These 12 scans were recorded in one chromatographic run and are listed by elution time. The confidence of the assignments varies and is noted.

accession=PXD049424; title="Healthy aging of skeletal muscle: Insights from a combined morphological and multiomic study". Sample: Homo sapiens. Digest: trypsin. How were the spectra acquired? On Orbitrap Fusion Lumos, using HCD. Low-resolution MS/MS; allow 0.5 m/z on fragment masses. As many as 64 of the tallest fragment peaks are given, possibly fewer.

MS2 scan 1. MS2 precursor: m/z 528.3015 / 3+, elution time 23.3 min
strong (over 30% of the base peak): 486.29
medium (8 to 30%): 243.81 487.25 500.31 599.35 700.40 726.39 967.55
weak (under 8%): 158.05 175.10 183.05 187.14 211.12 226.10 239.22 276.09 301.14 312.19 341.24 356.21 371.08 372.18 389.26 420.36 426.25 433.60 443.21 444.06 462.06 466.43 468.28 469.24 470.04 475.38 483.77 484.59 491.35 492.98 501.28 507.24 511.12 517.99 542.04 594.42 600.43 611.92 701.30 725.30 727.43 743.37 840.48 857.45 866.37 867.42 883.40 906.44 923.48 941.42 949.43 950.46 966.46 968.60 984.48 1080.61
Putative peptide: KQVSGPER(+0.98)TIPITR (90%)
Calculated mass: 1581.8839 Da; Share of listed intensity explained: 76%; Bond coverage: 9 of 13; Protein's organism: Homo sapiens; Measured neutral mass: 1581.883 Da
Peaks accounted for: {"175.10": "y1", "389.26": "y3", "486.29": "y4", "243.81": "y4++", "599.35": "y5", "700.40": "y6", "857.45": "y7", "356.21": "b3", "443.21": "b4", "500.31": "b5", "726.39": "b7", "883.40": "b8", "984.48": "b9", "492.98": "b9++", "372.18": "y3-NH3", "469.24": "y4-NH3", "840.48": "y7-NH3", "426.25": "b4-NH3", "966.46": "b9-H2O", "967.55": "b9-NH3", "483.77": "b9-H2O++", "487.25": "y4 isotope", "501.28": "b5 isotope", "600.43": "y5 isotope", "701.30": "y6 isotope", "727.43": "b7 isotope", "968.60": "b9-NH3 isotope"}

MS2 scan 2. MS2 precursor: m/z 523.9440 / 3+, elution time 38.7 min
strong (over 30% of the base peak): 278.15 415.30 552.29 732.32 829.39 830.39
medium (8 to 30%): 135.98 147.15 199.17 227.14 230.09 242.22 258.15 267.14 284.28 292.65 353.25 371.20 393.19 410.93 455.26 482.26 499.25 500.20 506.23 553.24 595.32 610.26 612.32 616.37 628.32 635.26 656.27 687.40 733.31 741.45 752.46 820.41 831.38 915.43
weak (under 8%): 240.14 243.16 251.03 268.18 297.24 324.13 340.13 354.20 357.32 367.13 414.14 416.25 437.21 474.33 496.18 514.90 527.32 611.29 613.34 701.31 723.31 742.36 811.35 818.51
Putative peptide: IKEQLEPPEIDMK (99%)
Calculated mass: 1568.8120 Da; Share of listed intensity explained: 59%; Bond coverage: 10 of 12; Protein's organism: Homo sapiens; Measured neutral mass: 1568.810 Da
Peaks accounted for: {"147.15": "y1", "278.15": "y2", "393.19": "y3", "506.23": "y4", "635.26": "y5", "732.32": "y6", "367.13": "y6++", "829.39": "y7", "415.30": "y7++", "242.22": "b2", "499.25": "b4", "612.32": "b5", "741.45": "b6", "811.35": "y7-H2O", "527.32": "y9-H2O++", "353.25": "b3-H2O", "482.26": "b4-NH3", "595.32": "b5-NH3", "820.41": "b7-H2O", "410.93": "b7-H2O++", "371.20": "b3 or b6++", "613.34": "b5 isotope", "733.31": "y6 isotope", "742.36": "b6 isotope", "830.39": "y7 isotope"}

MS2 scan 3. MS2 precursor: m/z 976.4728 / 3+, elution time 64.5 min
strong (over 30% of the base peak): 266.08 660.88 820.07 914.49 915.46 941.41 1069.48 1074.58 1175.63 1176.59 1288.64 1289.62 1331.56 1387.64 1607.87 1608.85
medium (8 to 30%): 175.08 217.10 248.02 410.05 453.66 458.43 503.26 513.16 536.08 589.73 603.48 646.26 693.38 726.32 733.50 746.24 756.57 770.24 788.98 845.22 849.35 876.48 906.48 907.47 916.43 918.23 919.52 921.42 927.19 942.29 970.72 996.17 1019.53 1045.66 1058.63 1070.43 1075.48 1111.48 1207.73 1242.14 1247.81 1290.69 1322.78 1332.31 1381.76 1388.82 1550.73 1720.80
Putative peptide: AGHPFMWNQHLGYVLTC(+57.02)PSN(+0.98)LGTGLR (60%) / AGHPFMWN(+0.98)QHLGYVLTC(+57.02)PSNLGTGLR (15%) / AGHPFMWNQ(+0.98)HLGYVLTC(+57.02)PSNLGTGLR (10%)
Protein's organism: Homo sapiens; Measured neutral mass: 2926.397 Da
Peaks accounted for under the best match: {"175.08": "y1", "503.26": "y5", "915.46": "y9", "458.43": "y9++", "1075.48": "y10", "1176.59": "y11", "1289.62": "y12", "1331.56": "y23++", "266.08": "b3", "941.41": "b8", "1069.48": "b9", "770.24": "b13++", "820.07": "b14++", "876.48": "b15++", "927.19": "b16++", "1322.78": "y23-H2O++", "248.02": "b3-H2O", "921.42": "y17-NH3++ or y17-H2O++", "970.72": "p-H2O+++", "916.43": "y9 isotope", "942.29": "b8 isotope", "1070.43": "b9 isotope", "1290.69": "y12 isotope"}

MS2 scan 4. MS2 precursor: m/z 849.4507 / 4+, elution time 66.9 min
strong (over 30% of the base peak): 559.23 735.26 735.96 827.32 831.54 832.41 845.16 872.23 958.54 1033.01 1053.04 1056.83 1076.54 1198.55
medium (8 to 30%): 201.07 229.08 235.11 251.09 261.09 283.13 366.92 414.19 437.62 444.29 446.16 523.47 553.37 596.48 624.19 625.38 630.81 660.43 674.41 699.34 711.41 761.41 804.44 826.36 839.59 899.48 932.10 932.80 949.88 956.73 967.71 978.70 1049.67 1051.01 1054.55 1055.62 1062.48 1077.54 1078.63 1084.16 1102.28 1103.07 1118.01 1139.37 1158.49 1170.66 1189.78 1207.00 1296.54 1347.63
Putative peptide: KVADALTNAVAHVDDMPNALSALSDLHAHKLR selected as M+1 (90%)
Calculated mass: 3392.7623 Da; Share of listed intensity explained: 39%; Bond coverage: 14 of 31; Protein's organism: Homo sapiens; Measured neutral mass: 3393.774 Da (M+1 peak)
Peaks accounted for: {"553.37": "y4", "624.19": "y5", "761.41": "y6", "1076.54": "y9", "1189.78": "y10", "630.81": "y11++", "1347.63": "y12", "674.41": "y12++", "872.23": "y16++", "1102.28": "y20++", "735.26": "y20+++", "1170.66": "y21++", "414.19": "b4", "699.34": "b7", "1054.55": "b11", "596.48": "b12++", "826.36": "b16++", "932.10": "b18++", "967.71": "b19++", "1103.07": "b22++", "735.96": "b22+++", "958.54": "b19-H2O++", "1055.62": "b11 isotope", "1077.54": "y9 isotope"}

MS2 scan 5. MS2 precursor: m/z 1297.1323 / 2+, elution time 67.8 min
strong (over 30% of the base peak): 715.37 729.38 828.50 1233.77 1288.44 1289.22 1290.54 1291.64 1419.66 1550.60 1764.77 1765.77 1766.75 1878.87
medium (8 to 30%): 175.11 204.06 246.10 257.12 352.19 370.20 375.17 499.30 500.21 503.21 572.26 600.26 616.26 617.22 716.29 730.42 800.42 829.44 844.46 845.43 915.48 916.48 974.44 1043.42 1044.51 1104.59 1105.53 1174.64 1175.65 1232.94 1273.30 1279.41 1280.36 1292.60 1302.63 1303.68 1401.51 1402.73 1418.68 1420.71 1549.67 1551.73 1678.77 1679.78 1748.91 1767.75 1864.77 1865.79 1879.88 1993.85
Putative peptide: KKLETDISQ(+0.98)MQGEMEDILQEAR (60%) / KKLETDISQMQ(+0.98)GEMEDILQEAR (25%)
Protein's organism: Homo sapiens; Measured neutral mass: 2592.250 Da
Peaks accounted for under the best match: {"175.11": "y1", "246.10": "y2", "375.17": "y3", "503.21": "y4", "616.26": "y5", "729.38": "y6", "844.46": "y7", "1104.59": "y9", "1290.54": "y11", "1418.68": "y12", "1549.67": "y13", "1678.77": "y14", "1765.77": "y15", "1878.87": "y16", "1993.85": "y17", "257.12": "b2", "370.20": "b3", "499.30": "b4", "600.26": "b5", "715.37": "b6", "828.50": "b7", "915.48": "b8", "1175.65": "b10", "1303.68": "b11", "1864.77": "b16", "1174.64": "b20++", "352.19": "b3-H2O", "800.42": "a7", "1288.44": "p-H2O++", "617.22": "y5 isotope", "716.29": "b6 isotope", "730.42": "y6 isotope", "829.44": "b7 isotope", "1105.53": "y9 isotope", "1679.78": "y14 isotope", "1766.75": "y15 isotope", "1865.79": "b16 isotope", "1879.88": "y16 isotope"}

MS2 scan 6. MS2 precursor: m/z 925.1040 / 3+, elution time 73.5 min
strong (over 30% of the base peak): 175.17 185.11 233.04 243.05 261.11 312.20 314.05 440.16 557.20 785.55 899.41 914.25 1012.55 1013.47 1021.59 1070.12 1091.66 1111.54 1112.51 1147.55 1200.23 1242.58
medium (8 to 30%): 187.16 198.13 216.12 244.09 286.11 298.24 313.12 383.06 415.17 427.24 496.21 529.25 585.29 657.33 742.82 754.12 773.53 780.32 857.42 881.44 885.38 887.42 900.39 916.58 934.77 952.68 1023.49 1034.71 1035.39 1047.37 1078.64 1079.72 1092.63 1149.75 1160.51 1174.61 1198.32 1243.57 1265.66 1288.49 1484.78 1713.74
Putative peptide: EMASGVNTR(+0.98)IDDLQMVLNQTEDHR (80%) / EMASGVNTRIDDLQ(+0.98)MVLNQTEDHR (15%)
Protein's organism: Homo sapiens; Measured neutral mass: 2772.290 Da
Peaks accounted for under the best match: {"175.17": "y1", "312.20": "y2", "427.24": "y3", "657.33": "y5", "785.55": "y6", "899.41": "y7", "1012.55": "y8", "1111.54": "y9", "1242.58": "y10", "742.82": "y12++", "1713.74": "y14", "857.42": "y14++", "914.25": "y15++", "1149.75": "y19++", "261.11": "b2", "243.05": "b2-H2O", "314.05": "b3-H2O", "557.20": "b6-H2O", "233.04": "a2", "1147.55": "a11", "881.44": "b16++ or y7-H2O", "900.39": "y7 isotope", "1013.47": "y8 isotope", "1112.51": "y9 isotope", "1243.57": "y10 isotope"}

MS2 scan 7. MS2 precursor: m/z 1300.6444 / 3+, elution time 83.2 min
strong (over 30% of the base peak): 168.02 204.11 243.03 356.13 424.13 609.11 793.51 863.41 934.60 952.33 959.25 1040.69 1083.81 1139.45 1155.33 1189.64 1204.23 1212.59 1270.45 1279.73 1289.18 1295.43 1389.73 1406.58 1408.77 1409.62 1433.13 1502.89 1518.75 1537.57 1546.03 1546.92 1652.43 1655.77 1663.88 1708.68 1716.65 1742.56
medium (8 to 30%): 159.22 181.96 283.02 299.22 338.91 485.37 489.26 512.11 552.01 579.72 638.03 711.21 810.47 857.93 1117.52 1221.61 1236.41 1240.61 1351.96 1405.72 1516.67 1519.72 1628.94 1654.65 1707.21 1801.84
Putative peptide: QAVGIQNVSWNYDQSAVVATLHLSEATENN(+0.98)VAWQR (30%) / QAVGIQNVSWNYDQSAVVATLHLSEATEN(+0.98)NVAWQR (25%) / QAVGIQNVSWNYDQSAVVATLHLSEATENNVAWQR selected as M+1 (15%)
Measured neutral mass: 3898.911 Da
Peaks accounted for under the best match: {"489.26": "y3", "1189.64": "y10", "1405.72": "y12", "1518.75": "y13", "1655.77": "y14", "1270.45": "y23++", "1351.96": "y24++", "1409.62": "y25++", "1546.03": "y27++", "1652.43": "y29++", "1716.65": "y30++", "1801.84": "y32++", "299.22": "b3", "356.13": "b4", "711.21": "b7", "810.47": "b8", "1083.81": "b10", "181.96": "b2-H2O", "159.22": "Imm-W", "1406.58": "y12 isotope", "1519.72": "y13 isotope"}

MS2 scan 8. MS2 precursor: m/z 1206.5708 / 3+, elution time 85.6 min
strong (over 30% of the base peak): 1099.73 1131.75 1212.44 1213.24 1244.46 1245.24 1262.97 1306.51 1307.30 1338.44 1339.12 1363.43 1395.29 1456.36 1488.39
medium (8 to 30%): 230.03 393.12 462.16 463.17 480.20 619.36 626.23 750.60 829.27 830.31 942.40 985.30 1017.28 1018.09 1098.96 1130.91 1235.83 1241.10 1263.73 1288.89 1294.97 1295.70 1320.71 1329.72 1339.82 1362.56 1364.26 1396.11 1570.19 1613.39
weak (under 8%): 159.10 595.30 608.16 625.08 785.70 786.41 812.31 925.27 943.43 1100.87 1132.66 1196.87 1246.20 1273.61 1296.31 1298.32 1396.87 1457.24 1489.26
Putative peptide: NDYSYWLSTPEPMPM(+15.99)SMAPITGEN(+0.98)IRPFISR (30%) / NDYSYWLSTPEPMPMSM(+15.99)APITGEN(+0.98)IRPFISR (30%) / NDYSYWLSTPEPMP(+15.99)MSMAPITGEN(+0.98)IRPFISR (20%)
Measured neutral mass: 3616.691 Da
Peaks accounted for under the best match: {"619.36": "y5", "595.30": "y10++", "786.41": "y14++", "1017.28": "y18++", "1131.75": "y20++", "1244.46": "y22++", "1294.97": "y23++", "1339.12": "y24++", "1395.29": "y25++", "1488.39": "y26++", "1570.19": "y27++", "230.03": "b2", "393.12": "b3", "480.20": "b4", "829.27": "b6", "942.40": "b7", "1273.61": "y11-NH3", "1235.83": "y22-H2O++", "1329.72": "y24-H2O++", "462.16": "b4-H2O", "625.08": "b5-H2O", "626.23": "b5-NH3", "812.31": "b6-NH3", "925.27": "b7-NH3", "1098.96": "b19-H2O++", "1613.39": "y28++ or b28-H2O++", "159.10": "Imm-W"}

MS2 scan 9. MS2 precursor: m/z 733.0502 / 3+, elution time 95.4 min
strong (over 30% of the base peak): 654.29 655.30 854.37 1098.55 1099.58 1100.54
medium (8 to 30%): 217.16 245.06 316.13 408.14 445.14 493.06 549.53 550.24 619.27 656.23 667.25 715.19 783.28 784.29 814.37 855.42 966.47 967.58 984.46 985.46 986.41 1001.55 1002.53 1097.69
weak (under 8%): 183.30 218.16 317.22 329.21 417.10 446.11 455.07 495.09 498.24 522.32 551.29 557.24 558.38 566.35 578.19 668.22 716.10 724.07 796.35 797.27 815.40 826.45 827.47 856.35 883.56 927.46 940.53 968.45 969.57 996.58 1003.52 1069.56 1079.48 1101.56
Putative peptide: TPGGPVSAFLGIPFAEPPMGPR selected as M+2 (99%)
Calculated mass: 2194.1245 Da; Share of listed intensity explained: 55%; Bond coverage: 11 of 21; Protein's organism: Homo sapiens; Measured neutral mass: 2196.129 Da (M+2 peak)
Peaks accounted for: {"329.21": "y3", "557.24": "y5", "654.29": "y6", "783.28": "y7", "854.37": "y8", "1001.55": "y9", "1098.55": "y10", "550.24": "y10++", "667.25": "b8", "814.37": "b9", "927.46": "b10", "984.46": "b11", "493.06": "b11++", "1097.69": "b12", "549.53": "b12++", "578.19": "b7-H2O", "796.35": "b9-H2O", "966.47": "b11-H2O", "668.22": "b8 isotope", "784.29": "y7 isotope", "815.40": "b9 isotope", "855.42": "y8 isotope", "1002.53": "y9 isotope", "1099.58": "y10 isotope"}

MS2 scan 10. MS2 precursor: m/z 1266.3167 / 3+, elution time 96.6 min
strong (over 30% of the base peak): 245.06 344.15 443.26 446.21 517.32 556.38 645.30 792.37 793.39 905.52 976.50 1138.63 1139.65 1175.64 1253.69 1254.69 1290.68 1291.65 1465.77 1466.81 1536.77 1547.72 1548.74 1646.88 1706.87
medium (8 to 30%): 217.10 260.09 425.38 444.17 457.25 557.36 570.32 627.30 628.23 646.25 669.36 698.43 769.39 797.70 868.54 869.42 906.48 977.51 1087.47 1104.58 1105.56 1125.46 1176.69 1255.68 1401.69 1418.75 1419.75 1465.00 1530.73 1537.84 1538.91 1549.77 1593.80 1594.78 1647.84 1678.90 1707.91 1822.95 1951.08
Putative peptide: MLVVLLQANRDPDAGIDEAQVEQDAQALFQAGELK selected as M+1 (60%) / MLVVLLQANR(+0.98)DPDAGIDEAQVEQDAQALFQAGELK (20%) / MLVVLLQAN(+0.98)RDPDAGIDEAQVEQDAQALFQAGELK (5%)
Protein's organism: Homo sapiens; Measured neutral mass: 3795.928 Da (M+1 peak)
Peaks accounted for under the best match: {"260.09": "y2", "446.21": "y4", "517.32": "y5", "645.30": "y6", "792.37": "y7", "905.52": "y8", "976.50": "y9", "1104.58": "y10", "1175.64": "y11", "1290.68": "y12", "1418.75": "y13", "1547.72": "y14", "1646.88": "y15", "1465.00": "y27++", "245.06": "b2", "344.15": "b3", "443.26": "b4", "556.38": "b5", "669.36": "b6", "868.54": "b8", "1138.63": "b10", "570.32": "b10++", "1465.77": "b13", "1536.77": "b14", "1593.80": "b15", "1706.87": "b16", "1951.08": "b18", "1125.46": "b21++", "628.23": "y6-NH3", "1087.47": "y10-NH3", "1530.73": "y14-NH3", "217.10": "a2", "1678.90": "a16", "627.30": "y6-H2O or b11++", "769.39": "b14++ or a7", "1253.69": "b11 or b23++", "1401.69": "y13-NH3 or b26-H2O++", "557.36": "b5 isotope", "646.25": "y6 isotope", "793.39": "y7 isotope", "869.42": "b8 isotope", "906.48": "y8 isotope", "977.51": "y9 isotope", "1105.56": "y10 isotope", "1139.65": "b10 isotope", "1176.69": "y11 isotope", "1291.65": "y12 isotope", "1419.75": "y13 isotope", "1466.81": "b13 isotope", "1537.84": "b14 isotope", "1548.74": "y14 isotope", "1594.78": "b15 isotope", "1647.84": "y15 isotope", "1707.91": "b16 isotope"}

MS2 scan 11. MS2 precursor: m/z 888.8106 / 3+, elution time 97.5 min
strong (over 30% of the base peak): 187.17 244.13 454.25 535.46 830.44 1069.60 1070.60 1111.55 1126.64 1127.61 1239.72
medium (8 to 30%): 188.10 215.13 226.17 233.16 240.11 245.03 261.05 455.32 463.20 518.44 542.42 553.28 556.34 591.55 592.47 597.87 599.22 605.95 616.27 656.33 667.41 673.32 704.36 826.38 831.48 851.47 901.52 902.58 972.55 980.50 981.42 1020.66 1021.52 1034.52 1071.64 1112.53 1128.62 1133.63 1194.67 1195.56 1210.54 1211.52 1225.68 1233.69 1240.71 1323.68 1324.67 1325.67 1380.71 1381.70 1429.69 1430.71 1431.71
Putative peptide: TIPYSDKLFEMVLGPAAYNVPLPK selected as M+1 (90%)
Calculated mass: 2662.4080 Da; Share of listed intensity explained: 62%; Bond coverage: 13 of 23; Protein's organism: Homo sapiens; Measured neutral mass: 2663.410 Da (M+1 peak)
Peaks accounted for: {"244.13": "y2", "454.25": "y4", "553.28": "y5", "667.41": "y6", "830.44": "y7", "901.52": "y8", "972.55": "y9", "1069.60": "y10", "1126.64": "y11", "1239.72": "y12", "215.13": "b2", "1194.67": "b10", "597.87": "b10++", "1325.67": "b11", "1210.54": "b22++", "226.17": "y2-H2O", "187.17": "a2", "535.46": "y10++ or y5-H2O", "455.32": "y4 isotope", "831.48": "y7 isotope", "902.58": "y8 isotope", "1070.60": "y10 isotope", "1127.61": "y11 isotope", "1195.56": "b10 isotope", "1240.71": "y12 isotope"}

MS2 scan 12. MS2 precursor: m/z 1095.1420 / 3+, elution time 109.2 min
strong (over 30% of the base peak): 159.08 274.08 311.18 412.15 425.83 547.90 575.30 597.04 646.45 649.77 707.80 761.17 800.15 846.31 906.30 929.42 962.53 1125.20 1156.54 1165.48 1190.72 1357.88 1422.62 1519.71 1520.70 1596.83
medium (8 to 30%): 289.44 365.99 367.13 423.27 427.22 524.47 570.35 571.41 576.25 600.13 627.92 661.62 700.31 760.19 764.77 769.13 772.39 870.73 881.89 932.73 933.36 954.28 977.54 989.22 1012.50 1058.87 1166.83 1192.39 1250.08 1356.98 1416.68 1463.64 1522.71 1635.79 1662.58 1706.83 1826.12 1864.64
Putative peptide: QWNYAC(+57.02)MPTPQSLGEPTEC(+57.02)WWEEINR selected as M+1 (80%)
Measured neutral mass: 3282.404 Da (M+1 peak)
Peaks accounted for: {"846.31": "y6", "1192.39": "y8", "597.04": "y8++", "661.62": "y9++", "1422.62": "y10", "1519.71": "y11", "1165.48": "y19++", "954.28": "b7", "575.30": "b4-NH3", "412.15": "b3-NH3 or b6++", "159.08": "Imm-W", "1520.70": "y11 isotope"}